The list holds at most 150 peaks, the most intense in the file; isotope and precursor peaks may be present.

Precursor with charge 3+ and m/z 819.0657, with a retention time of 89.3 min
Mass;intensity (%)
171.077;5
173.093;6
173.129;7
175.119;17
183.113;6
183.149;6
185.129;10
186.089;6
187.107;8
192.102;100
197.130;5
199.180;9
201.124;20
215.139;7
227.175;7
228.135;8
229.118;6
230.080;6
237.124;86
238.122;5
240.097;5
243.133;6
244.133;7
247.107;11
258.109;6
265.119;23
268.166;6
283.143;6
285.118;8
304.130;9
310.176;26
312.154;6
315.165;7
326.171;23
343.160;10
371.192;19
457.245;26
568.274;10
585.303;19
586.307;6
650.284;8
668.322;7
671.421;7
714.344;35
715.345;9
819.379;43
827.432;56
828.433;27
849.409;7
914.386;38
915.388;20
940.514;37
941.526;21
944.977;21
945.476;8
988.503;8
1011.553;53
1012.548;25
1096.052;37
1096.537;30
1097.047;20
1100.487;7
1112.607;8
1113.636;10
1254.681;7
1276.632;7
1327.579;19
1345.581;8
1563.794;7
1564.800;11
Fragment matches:
- 310.176: y2
- 457.245: y3
- 585.303: y4
- 714.344: y5
- 827.432: y6
- 940.514: y7
- 1011.553: y8
- 1254.681: y11
- 944.977: y16^2
- 988.503: y17^2
- 1096.052: y20^2
- 265.119: b2
- 914.386: b9
- 1100.487: b10
- 1345.581: b13
- 568.274: y4-NH3
- 247.107: b2-H2O
- 304.130: b3-H2O
- 1327.579: b13-H2O
- 237.124: a2
- 185.129: internal AI
- 187.107: internal SV
- 199.180: internal IL-CO
- 215.139: internal LE-CO
- 227.175: internal IL
- 240.097: internal EQ-H2O
- 243.133: internal LE
- 258.109: internal EQ
- 315.165: internal GSVA
- 343.160: internal GTSP
- 371.192: internal LEQ
- 586.307: y4 M+1
- 715.345: y5 M+1
- 828.433: y6 M+1
- 915.388: b9 M+1
- 941.526: y7 M+1
- 945.476: y16^2 M+1
- 1012.548: y8 M+1
Peptide matches: {"YTGGTSPLDWTGSVAILEQFYK + a sodium ion in place of a proton (+21.982 Da) (site open)": 0.90}
Neutral mass: 2454.175 Da

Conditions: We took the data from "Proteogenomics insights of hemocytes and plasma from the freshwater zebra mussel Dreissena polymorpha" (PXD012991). The biological material was derived from Dreissena polymorpha. Digestion of the proteins employed trypsin. Recorded on Q Exactive.